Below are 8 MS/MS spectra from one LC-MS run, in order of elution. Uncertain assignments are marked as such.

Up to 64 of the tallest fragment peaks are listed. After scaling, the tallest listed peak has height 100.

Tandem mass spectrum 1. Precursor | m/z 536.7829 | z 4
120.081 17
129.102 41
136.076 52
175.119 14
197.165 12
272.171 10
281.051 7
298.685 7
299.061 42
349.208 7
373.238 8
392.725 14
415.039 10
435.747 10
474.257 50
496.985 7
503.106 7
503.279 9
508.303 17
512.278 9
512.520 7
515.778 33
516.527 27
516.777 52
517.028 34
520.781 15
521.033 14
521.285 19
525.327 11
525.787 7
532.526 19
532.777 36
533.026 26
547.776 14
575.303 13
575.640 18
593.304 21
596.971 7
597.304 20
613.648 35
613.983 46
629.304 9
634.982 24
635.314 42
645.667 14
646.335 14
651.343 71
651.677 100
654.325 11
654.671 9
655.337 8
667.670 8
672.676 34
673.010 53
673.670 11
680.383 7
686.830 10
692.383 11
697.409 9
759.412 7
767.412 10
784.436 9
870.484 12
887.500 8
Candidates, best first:
1) KIDRLFNYM(+15.99)YSTAPRPR - 0.99
Chemical formula: C96H150N28O26S; Share of listed intensity explained: 52%; Species: Homo sapiens
Ions assigned: 673.010: y16+++ 13C; 516.777: b8-H2O++; 136.076: immonium Y; 474.257: y8++; 635.314: y15+++ 13C; 532.777: p-NH3++++ 13C; 672.676: y16+++; 515.778: y9-CH4SO++; 533.026: p-NH3++++ 13C2; 634.982: y15+++; 597.304: y10-CH4SO++; 532.526: p-NH3++++; 521.285: p-CH4SO++++ 13C2; 508.303: y4-NH3; 120.081: immonium F; 520.781: p-CH4SO++++; 547.776: y9++; 175.119: y1; 392.725: y7++; 521.033: p-CH4SO++++ 13C; 870.484: b7-NH3; 525.327: y4; 272.171: y2; 435.747: b7-NH3++; 767.412: y7-NH3; 629.304: y10++; 697.409: y6; 784.436: y7; 887.500: b7; 298.685: y5++; 525.787: b8++; 349.208: y6++; 680.383: y6-NH3

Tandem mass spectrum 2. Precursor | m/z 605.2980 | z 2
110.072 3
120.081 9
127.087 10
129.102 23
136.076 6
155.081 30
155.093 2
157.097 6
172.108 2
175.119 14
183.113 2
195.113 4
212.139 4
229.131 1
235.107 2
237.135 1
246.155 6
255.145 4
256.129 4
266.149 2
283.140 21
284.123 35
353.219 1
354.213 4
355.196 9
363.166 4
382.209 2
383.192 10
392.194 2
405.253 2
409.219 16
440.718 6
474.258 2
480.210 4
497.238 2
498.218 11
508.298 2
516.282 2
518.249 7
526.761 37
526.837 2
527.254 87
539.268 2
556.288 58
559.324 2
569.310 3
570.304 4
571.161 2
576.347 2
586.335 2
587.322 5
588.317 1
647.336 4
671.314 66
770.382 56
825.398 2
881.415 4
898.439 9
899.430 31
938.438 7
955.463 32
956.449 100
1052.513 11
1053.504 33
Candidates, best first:
1) GVPGQ(+0.98)VDFYAR - 0.99
Chemical formula: C55H80N14O17; Share of listed intensity explained: 75%; Species: Homo sapiens
Ions assigned: 956.449: y8; 527.254: y9++; 671.314: y5; 556.288: y4; 770.382: y6; 284.123: int PGQ(+0.98); 1053.504: y9; 899.430: y7; 155.081: int PG; 129.102: a2; 409.219: y3; 175.119: y1; 498.218: int PGQ(+0.98)VD; 127.087: int PG-CO; 383.192: int VPGQ(+0.98); 120.081: immonium F; 518.249: y9-H2O++; 938.438: y8-H2O; 157.097: b2; 136.076: immonium Y; 246.155: y2; 881.415: y7-H2O; 235.107: int YA; 392.194: y3-NH3; 229.131: y2-NH3

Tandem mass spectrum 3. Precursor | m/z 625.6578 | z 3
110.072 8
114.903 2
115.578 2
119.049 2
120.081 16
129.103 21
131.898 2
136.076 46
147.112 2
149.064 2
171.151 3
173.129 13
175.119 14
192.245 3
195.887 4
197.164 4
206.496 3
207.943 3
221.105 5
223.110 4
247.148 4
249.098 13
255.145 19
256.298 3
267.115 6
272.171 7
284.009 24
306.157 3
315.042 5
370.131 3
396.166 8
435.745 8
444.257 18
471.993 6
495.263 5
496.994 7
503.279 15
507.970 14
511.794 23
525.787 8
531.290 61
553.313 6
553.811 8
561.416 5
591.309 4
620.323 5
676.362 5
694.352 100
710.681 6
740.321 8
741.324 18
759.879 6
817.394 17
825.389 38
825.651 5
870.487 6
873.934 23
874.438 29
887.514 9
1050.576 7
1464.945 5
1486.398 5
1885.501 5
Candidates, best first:
1) KIDRLFNYMYSTAPR - 0.99
Chemical formula: C85H131N23O23S; Share of listed intensity explained: 59%
Ions assigned: 694.352: y6; 531.290: y5; 136.076: immonium Y; 825.389: y7; 874.438: y14++ 13C; 873.934: y14++; 255.145: y2-NH3; 444.257: y4; 817.394: y13++; 120.081: immonium F; 175.119: y1; 887.514: b7; 525.787: b8++; 435.745: b7-NH3++; 272.171: y2; 1050.576: b8; 759.879: y12++; 870.487: b7-NH3; 591.309: b9++

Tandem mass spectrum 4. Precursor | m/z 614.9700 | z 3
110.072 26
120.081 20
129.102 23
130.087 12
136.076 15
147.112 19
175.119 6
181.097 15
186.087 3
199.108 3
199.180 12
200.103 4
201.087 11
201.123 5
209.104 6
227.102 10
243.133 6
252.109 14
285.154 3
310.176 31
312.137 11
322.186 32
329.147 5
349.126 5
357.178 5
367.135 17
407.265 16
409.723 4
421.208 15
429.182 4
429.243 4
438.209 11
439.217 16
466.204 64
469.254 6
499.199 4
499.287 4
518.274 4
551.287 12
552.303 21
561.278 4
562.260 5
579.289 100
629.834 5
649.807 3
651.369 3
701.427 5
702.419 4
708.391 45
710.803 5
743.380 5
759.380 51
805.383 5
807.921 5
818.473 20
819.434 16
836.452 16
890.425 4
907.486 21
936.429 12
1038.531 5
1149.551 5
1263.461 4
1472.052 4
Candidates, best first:
1) (+42.01)-HNDVVPTMAQGVIEYK - 0.45
2) (+42.01)-HNDVVPTMAQGVLEYK - 0.45
Ions assigned under the best match: 708.391: y6; 310.176: y2; 110.072: immonium H; 129.102: y1-H2O; 907.486: y8; 552.303: y4; 147.112: y1; 836.452: y7; 439.217: y3; 136.076: immonium Y; 421.208: y3-H2O; 130.087: y1-NH3; 936.429: b8; 805.383: b7; 329.147: int NDV; 1038.531: y9; 409.723: y7-H2O++; 651.369: y5; 285.154: int QGV

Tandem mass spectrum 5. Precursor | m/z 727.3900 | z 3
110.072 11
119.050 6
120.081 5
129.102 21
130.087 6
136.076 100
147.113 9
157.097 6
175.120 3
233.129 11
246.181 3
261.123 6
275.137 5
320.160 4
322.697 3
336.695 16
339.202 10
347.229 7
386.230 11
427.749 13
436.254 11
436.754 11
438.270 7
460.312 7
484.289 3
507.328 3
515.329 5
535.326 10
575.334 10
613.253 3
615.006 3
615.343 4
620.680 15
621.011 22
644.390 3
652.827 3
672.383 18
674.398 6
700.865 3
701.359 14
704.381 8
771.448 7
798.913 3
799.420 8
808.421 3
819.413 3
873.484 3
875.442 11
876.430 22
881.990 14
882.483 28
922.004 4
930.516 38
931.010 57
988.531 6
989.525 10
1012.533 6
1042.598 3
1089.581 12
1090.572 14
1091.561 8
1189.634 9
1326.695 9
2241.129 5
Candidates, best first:
1) GVYPPIQVHVTLGN(+0.98)EDLTVK - 0.99
Chemical formula: C99H158N24O31; Share of listed intensity explained: 65%; Species: Homo sapiens
Ions assigned: 136.076: immonium Y; 931.010: y17++; 882.483: y16++; 876.430: y8; 621.011: y17+++; 129.102: a2; 672.383: b13-H2O++; 1090.572: y10; 436.254: int PPIQ; 110.072: immonium H; 233.129: int YP-CO; 575.334: y5; 535.326: int PPIQV; 339.202: int PIQ; 989.525: y9; 1326.695: y12; 1189.634: y11; 147.113: y1; 704.381: y6; 460.312: y4; 438.270: int PIQV; 347.229: y3; 261.123: int YP; 674.398: int PIQVHV; 157.097: b2; 1012.533: y18++; 130.087: y1-NH3; 320.160: b3; 922.004: y17-H2O++; 819.413: y7; 873.484: y16-H2O++; 246.181: y2

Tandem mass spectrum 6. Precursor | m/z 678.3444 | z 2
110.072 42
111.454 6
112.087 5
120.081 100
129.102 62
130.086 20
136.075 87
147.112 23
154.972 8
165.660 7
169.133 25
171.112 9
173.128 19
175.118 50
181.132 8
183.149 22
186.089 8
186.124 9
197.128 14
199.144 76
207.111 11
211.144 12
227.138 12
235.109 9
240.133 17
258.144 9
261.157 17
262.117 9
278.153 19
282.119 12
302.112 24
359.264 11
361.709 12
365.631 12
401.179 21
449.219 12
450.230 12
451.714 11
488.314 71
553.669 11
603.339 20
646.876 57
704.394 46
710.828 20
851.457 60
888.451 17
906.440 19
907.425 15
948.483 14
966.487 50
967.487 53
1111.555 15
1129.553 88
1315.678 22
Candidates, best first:
1) (+42.01)-AIYDFTDTVIR - 0.99
Chemical formula: C62H94N14O20; Share of listed intensity explained: 53%; Species: Homo sapiens
Ions assigned: 120.081: immonium F; 1129.553: y9; 136.075: immonium Y; 199.144: a2; 488.314: y4; 851.457: y7; 967.487: y8 13C; 966.487: y8; 175.118: y1; 704.394: y6; 603.339: y5; 1111.555: y9-H2O; 948.483: y8-H2O; 227.138: b2; 112.087: immonium R-NH3

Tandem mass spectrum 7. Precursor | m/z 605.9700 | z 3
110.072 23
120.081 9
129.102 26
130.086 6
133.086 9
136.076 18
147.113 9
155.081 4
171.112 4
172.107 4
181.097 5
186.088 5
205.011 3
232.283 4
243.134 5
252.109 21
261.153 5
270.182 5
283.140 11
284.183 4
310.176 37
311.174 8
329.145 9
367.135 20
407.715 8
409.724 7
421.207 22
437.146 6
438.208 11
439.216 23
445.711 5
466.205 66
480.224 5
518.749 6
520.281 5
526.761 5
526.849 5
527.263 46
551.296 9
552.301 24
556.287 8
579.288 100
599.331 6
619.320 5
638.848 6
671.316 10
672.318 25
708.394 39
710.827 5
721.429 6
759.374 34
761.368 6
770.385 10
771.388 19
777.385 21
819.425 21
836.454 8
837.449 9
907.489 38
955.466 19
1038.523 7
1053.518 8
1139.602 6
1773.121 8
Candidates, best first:
1) HNDVIPTMAQGVIEYK selected as M+1 - 0.90
Chemical formula: C80H127N21O25S; Share of listed intensity explained: 67%; Species: Homo sapiens
Ions assigned: 579.288: b5; 466.205: b4; 708.394: y6; 907.489: y8; 310.176: y2; 759.374: b7-H2O; 129.102: y1-H2O; 552.301: y4; 439.216: y3; 110.072: immonium H; 421.207: y3-H2O; 252.109: b2; 777.385: b7; 819.425: y7-NH3; 367.135: b3; 136.076: immonium Y; 438.208: a4; 147.113: y1; 329.145: int NDV; 551.296: a5; 836.454: y7; 409.724: y7-H2O++; 1038.523: y9; 130.086: y1-NH3; 186.088: int QG; 445.711: b8-H2O++; 270.182: int GVI; 243.134: int IE

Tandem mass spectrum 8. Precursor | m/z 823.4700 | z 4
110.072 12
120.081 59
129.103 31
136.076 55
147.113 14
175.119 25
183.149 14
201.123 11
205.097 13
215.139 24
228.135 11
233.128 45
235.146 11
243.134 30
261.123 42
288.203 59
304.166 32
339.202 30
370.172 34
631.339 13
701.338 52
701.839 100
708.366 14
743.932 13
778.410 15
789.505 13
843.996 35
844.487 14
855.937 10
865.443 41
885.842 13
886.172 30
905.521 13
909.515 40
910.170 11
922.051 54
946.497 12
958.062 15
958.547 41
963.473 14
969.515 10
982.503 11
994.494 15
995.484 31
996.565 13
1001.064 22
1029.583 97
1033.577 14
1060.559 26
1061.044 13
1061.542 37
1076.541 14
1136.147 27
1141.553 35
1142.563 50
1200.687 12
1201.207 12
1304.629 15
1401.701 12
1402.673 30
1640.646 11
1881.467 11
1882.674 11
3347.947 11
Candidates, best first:
1) FGVIFAGAQKNVGSAGVTVVIVRDDLLGFALR selected as M+1 - 0.90
Chemical formula: C151H245N41O41; Share of listed intensity explained: 35%; Species: Homo sapiens
Ions assigned: 1029.583: y20++; 120.081: immonium F; 288.203: y2; 922.051: y17++; 958.547: y28+++; 909.515: y27+++; 843.996: y15++; 304.166: b3; 886.172: y26+++ 13C; 1136.147: b23++; 175.119: y1; 1001.064: y19++; 789.505: y7; 743.932: y13++; 885.842: y26+++; 205.097: b2; 228.135: int AGV

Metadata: The sample material stems from Homo sapiens. Protease used: trypsin. Precursors were fragmented using HCD.